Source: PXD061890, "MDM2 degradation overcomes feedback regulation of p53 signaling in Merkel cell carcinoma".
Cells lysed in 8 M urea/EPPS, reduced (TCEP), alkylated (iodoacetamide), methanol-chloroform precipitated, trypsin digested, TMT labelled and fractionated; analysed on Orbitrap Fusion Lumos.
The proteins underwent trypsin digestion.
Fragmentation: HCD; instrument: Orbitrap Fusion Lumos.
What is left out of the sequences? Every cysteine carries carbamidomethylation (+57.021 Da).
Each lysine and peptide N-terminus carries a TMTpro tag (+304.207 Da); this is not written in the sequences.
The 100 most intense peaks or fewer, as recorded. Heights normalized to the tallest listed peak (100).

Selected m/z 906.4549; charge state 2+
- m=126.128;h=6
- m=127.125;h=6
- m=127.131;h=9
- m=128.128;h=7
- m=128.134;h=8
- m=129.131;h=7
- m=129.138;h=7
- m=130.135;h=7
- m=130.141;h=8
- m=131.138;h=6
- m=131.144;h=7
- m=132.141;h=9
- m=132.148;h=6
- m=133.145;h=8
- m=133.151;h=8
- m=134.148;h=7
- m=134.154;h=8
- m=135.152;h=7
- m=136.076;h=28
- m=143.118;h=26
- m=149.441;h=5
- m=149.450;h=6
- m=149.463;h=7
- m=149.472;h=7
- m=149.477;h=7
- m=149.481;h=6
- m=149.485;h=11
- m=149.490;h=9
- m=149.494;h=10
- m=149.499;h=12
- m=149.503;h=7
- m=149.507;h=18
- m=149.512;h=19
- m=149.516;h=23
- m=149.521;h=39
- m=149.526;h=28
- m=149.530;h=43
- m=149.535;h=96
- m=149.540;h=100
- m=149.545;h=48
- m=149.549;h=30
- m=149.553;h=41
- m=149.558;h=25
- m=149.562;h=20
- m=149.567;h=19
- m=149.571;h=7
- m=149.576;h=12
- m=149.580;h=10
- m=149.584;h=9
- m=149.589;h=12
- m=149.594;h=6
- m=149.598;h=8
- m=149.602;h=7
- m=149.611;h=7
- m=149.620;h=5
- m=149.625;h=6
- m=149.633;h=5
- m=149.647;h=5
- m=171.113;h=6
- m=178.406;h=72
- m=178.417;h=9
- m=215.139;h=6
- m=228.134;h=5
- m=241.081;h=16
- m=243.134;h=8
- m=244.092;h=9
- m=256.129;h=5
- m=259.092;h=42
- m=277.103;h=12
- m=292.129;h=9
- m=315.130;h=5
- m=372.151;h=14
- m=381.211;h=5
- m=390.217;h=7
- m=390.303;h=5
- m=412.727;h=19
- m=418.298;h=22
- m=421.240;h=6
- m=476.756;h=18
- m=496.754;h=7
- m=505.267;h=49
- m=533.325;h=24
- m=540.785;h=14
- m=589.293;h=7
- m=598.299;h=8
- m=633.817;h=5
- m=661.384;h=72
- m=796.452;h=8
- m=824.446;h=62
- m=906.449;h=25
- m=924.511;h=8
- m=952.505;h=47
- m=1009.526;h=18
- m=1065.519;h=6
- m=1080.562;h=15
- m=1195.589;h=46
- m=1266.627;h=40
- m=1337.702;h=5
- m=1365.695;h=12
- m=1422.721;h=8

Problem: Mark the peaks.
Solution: 277.10 = y2+ | 418.30 = b1+ | 533.33 = b2+ | 661.38 = b3+ | 824.45 = b4+ | 952.51 = b5+ | 1009.53 = b6+ | 1080.56 = b7+ | 1195.59 = b8+ | 1266.63 = b9+ | 1365.70 = b10+ | 1422.72 = b11+ | 259.09 = y2-H2O+ | 390.30 = a1+ | 796.45 = a4+ | 924.51 = a5+ | 1337.70 = a10+ | 906.45 = p++ | 228.13 = internal-AVG | 244.09 = internal-GAD | 315.13 = internal-GADA | 372.15 = internal-QGAD | 136.08 = imm. Y | 126.13 = reporter ion | 127.13 = reporter ion | 127.13 = reporter ion | 128.13 = reporter ion | 128.13 = reporter ion | 129.13 = reporter ion | 129.14 = reporter ion | 130.14 = reporter ion | 130.14 = reporter ion | 131.14 = reporter ion | 131.14 = reporter ion | 132.14 = reporter ion | 132.15 = reporter ion | 133.15 = reporter ion | 133.15 = reporter ion | 134.15 = reporter ion | 134.15 = reporter ion | 135.15 = reporter ion

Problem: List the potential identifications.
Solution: {"IDQYQGADAVGLEE": "secure"}

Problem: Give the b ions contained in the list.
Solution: b1, b2, b3, b4, b5, b6, b7, b8, b9, b10 and b11.